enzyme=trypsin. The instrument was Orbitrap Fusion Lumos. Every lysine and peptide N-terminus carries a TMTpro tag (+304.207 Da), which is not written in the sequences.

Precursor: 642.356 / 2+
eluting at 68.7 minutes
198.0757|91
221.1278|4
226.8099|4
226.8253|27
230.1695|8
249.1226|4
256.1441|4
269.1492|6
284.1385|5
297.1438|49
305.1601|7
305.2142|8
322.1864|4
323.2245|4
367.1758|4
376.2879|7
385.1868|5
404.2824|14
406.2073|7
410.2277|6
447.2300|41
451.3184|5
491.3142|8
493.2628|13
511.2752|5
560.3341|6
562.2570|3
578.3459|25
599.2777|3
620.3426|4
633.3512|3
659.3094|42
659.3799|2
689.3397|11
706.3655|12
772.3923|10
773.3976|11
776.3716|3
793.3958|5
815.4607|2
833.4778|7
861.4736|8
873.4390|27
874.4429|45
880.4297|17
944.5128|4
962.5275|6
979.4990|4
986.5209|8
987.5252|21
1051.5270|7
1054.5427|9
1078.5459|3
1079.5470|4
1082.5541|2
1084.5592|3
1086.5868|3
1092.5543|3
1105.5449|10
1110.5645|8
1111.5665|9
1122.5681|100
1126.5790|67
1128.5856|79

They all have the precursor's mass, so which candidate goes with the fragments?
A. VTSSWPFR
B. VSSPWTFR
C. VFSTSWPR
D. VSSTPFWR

B = VSSPWTFR. A count of matched b and y ions gives 4 for A, 10 for B, 2 for C and 6 for D.

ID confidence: 99%
Fragment assignments:
y2: 322.1864
y4(2+): 305.1601
y5: 706.3655
y6: 793.3958
y7: 880.4297
b1: 404.2824
b2: 491.3142
b3: 578.3459
b5: 861.4736
b6: 962.5275
y3-NH3: 406.2073
y5-NH3: 689.3397
y6-NH3: 776.3716
b3-H2O: 560.3341
b6-H2O: 944.5128
a1: 376.2879
a5: 833.4778
p-H2O(2+): 633.3512
tag ion: 305.2142